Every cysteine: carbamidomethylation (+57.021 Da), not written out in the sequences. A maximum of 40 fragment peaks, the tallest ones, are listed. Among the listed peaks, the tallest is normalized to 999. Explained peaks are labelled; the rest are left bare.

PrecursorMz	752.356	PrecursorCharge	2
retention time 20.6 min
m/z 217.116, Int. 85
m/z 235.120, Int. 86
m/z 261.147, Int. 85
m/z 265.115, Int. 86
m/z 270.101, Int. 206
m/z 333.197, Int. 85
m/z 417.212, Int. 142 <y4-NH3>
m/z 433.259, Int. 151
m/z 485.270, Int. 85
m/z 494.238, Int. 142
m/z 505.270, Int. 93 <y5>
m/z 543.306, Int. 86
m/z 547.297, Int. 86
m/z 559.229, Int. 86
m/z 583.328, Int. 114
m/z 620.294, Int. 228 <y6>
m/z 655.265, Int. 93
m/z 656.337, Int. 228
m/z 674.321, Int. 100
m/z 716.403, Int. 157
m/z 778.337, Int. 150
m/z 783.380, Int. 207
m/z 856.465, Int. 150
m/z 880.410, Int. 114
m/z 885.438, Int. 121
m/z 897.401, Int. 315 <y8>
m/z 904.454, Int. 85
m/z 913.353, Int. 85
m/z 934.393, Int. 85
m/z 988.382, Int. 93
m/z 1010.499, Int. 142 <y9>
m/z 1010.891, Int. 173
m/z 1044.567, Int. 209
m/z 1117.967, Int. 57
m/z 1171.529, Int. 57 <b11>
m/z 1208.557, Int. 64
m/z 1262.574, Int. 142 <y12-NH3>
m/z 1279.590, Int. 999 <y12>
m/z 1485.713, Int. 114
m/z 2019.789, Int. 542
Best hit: [-17.0265]-QLPGDINYDATTGR - 90%
Share of listed intensity explained: 33%; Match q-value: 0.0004; Stretches of unproven order: Q1-L2, P3-D5, N7-Y8, A10-T11, T12-R14

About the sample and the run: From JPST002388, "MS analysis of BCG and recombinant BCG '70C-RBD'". Peptides were produced with trypsin as the protease. Instrument | TripleTOF 5600.